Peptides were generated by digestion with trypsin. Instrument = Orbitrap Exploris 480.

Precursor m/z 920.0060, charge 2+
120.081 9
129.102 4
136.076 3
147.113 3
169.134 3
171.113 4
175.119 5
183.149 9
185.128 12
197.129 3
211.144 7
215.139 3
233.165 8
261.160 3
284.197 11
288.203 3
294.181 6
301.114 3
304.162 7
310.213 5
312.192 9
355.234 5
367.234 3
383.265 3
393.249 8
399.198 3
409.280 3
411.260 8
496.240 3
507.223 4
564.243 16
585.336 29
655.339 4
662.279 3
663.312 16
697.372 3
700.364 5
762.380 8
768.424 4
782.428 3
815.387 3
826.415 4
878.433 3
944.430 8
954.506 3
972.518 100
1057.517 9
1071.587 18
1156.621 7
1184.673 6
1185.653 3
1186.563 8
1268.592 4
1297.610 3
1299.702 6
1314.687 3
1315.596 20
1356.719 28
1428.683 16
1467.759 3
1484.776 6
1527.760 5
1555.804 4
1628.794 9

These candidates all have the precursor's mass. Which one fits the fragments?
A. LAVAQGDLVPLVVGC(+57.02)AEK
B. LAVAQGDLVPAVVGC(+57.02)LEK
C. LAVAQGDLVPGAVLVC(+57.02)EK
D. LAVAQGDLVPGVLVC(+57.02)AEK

The answer is LAVAQGDLVPLVVGC(+57.02)AEK, option A.

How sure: confident, 99%
Assignments: y1 147.113, y4 507.223, y5 564.243, y6 663.312, y7 762.380, y9 972.518, y10 1071.587, y11 1184.673, y12 1299.702, y13 1356.719, y14 1484.776, y15 1555.804, b2 185.128, b3 284.197, b4 355.234, b7 655.339, b8 768.424, y1-18 129.102, y9-18 954.506, y14-17 1467.759, internal VP-28 169.134, internal AV 171.113, internal PL-28 183.149, internal VP 197.129, internal PL 211.144, internal QGD 301.114, internal LVP 310.213, internal VPLV 409.280